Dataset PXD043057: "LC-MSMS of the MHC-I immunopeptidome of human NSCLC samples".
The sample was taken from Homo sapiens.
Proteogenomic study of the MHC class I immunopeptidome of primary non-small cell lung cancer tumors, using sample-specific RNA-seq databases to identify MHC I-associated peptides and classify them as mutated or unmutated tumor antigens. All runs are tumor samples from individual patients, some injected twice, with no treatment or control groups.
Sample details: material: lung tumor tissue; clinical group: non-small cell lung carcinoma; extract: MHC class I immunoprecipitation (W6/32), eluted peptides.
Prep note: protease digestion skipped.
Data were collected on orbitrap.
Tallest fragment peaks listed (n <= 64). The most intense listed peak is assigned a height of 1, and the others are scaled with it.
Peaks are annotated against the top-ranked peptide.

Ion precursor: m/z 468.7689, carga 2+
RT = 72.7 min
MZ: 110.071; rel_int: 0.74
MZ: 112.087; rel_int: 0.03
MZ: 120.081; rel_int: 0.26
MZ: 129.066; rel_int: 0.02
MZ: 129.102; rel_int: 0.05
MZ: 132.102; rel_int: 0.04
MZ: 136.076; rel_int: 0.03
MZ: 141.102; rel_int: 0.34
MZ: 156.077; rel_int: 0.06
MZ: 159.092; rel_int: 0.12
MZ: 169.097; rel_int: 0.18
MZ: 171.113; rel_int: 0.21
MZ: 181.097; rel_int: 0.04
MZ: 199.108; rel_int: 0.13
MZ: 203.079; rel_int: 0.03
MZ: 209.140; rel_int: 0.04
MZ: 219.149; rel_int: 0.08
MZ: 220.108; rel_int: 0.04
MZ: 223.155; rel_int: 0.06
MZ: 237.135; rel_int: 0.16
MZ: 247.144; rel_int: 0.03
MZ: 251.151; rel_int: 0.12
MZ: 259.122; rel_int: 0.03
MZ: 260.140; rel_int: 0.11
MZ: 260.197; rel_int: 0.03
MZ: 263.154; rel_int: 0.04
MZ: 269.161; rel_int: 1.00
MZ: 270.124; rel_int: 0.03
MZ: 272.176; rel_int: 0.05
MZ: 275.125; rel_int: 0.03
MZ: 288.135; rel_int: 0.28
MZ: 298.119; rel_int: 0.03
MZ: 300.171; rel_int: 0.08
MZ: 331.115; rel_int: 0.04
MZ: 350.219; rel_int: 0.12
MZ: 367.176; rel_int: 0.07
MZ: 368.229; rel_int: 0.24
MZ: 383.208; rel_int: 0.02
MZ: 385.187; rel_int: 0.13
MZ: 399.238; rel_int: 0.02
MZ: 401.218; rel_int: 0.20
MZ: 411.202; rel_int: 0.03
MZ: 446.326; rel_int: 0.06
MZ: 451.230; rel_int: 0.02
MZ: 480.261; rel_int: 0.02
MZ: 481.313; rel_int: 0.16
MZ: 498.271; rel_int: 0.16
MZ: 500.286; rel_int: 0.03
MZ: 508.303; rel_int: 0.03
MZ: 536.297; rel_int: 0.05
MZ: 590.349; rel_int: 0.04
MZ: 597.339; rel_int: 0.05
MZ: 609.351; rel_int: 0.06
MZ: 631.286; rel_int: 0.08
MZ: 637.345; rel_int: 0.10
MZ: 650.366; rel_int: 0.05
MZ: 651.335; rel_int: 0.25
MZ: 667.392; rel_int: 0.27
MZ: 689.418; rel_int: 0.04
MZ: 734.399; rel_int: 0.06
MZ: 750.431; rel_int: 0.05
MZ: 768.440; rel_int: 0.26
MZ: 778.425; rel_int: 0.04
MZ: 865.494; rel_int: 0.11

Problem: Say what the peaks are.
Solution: 132.102 is y1 +L, 269.161 is y2 +H, 368.229 is y3 +V, 481.313 is y4 +L, 667.392 is y5 +W, 768.440 is y6 +T, 865.494 is y7 +P, 169.097 is b2 +AP, 251.151 is y2-H2O, 350.219 is y3-H2O, 750.431 is y6-H2O, 650.366 is b6-H2O, 141.102 is a2, 171.113 is PT-CO internal, 181.097 is PT-H2O internal, 199.108 is PT internal, 209.140 is VH-CO internal, 237.135 is VH internal, 260.140 is TW-CO internal, 270.124 is TW-H2O internal, 272.176 is WL-CO internal, 288.135 is TW internal, 300.171 is WL internal, 367.176 is PTW-H2O internal, 383.208 is TWL-H2O internal, 385.187 is PTW internal, 399.238 is WLV internal, 401.218 is TWL internal, 498.271 is PTWL internal, 500.286 is TWLV internal, 536.297 is WLVH internal, 597.339 is PTWLV internal, 734.399 is PTWLVH internal, 110.071 is Imm-H, 159.092 is Imm-W

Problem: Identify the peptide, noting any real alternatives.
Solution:
1) APTWLVHL	very high, 99%

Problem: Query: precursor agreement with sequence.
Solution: Since the calculated m/z is 468.7687, the error works out to +0.4 ppm.

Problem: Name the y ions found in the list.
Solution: y1, y2, y3, y4, y5, y6 and y7.

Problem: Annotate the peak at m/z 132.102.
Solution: m/z 132.102 represents y1, namely the last residue (L), charge 1+.